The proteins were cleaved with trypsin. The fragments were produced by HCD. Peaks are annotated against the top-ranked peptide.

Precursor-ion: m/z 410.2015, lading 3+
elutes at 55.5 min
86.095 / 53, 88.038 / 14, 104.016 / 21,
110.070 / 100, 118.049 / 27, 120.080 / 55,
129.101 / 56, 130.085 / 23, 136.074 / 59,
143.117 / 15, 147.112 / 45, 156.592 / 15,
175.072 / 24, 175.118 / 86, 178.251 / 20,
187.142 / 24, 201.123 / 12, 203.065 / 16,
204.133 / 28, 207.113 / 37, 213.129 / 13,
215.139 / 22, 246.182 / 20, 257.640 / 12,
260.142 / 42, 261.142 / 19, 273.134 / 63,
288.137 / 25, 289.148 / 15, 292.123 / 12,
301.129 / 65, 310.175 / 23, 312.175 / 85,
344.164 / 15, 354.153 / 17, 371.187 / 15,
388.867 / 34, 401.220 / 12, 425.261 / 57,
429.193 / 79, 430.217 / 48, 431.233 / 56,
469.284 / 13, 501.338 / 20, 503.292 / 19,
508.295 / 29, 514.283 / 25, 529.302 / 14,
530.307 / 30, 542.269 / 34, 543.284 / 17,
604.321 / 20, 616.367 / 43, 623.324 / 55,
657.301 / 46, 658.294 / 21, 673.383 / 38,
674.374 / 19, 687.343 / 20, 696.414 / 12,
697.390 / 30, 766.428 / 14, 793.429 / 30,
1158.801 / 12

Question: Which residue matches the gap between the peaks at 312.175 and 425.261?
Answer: A residue mass of 113.084, that of leucine or isoleucine (L/I), matches the observed gap of 113.086.

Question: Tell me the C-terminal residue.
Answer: R, arginine.

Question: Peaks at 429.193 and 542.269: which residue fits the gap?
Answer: With a residue mass of 113.084, leucine or isoleucine (L/I) matches the gap of 113.076.

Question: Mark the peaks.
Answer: y1+ +R (175.118); y2+ +H (312.175); y2++ (156.592); y3+ +L (425.261); y5++ +DM(ox) (344.164); b2+ +HY (301.129); b4+ +AG (429.193); b5+ +I (542.269); b6+ +D (657.301); y4-CH4SO+ (508.295); y5-CH4SO+ (623.324); y7-CH4SO+ (793.429); b3-H2O+ (354.153); a2+ (273.134); parent-CH4SO+++ (388.867); Imm-L/I (86.095); Imm-D (88.038); Imm-H (110.070); Imm-Y (136.074)

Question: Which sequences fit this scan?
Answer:
1) HYAGIDM(ox)LHR | confident, 99%

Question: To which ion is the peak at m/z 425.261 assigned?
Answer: mz=425.261; ion=y3+; description=the last 3 residues (LHR), charge 1+

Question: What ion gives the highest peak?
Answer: m/z 110.070 = Imm-H; the immonium ion of histidine.

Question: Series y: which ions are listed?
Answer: y1, y2, y3 and y5.